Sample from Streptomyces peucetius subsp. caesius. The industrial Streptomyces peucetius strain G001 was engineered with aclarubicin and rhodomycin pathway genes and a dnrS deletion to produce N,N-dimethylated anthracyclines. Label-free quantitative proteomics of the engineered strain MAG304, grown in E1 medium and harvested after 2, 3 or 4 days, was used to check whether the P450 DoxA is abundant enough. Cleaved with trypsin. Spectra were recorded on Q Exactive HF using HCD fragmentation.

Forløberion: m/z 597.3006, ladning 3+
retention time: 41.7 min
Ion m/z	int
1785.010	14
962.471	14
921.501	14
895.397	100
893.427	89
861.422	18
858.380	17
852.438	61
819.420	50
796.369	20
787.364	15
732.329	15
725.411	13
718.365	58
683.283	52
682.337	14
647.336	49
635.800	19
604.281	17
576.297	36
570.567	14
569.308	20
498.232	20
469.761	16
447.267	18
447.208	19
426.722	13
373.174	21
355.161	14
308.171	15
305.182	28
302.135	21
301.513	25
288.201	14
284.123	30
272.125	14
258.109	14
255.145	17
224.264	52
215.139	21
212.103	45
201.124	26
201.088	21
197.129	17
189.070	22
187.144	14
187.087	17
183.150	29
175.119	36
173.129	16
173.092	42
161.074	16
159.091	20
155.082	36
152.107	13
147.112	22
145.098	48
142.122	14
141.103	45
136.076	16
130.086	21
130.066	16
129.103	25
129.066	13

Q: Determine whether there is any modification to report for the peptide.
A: None.

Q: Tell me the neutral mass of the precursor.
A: It is 1788.880 Da, since (m/z − 1.00728) × 3 gives that value.

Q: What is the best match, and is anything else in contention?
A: ATEALDAGELTAAEAASAK
Reliability: 0.99

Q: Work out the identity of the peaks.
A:
y1-H2O: 129.103
y1-NH3: 130.086
a2: 145.098
y1: 147.112
b2-H2O: 155.082
b2: 173.092
y2-NH3: 201.124
internal AGE: 258.109
internal AAE: 272.125
b3-H2O: 284.123
b3: 302.135
y3: 305.182
b4-H2O: 355.161
b4: 373.174
y6: 576.297
y7: 647.336
y8: 718.365
y9: 819.420
b9: 858.380

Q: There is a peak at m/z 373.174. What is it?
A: m/z 373.174: b4, the first 4 residues (ATEA), charge 1+.

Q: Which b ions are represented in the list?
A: b2, b3, b4 and b9.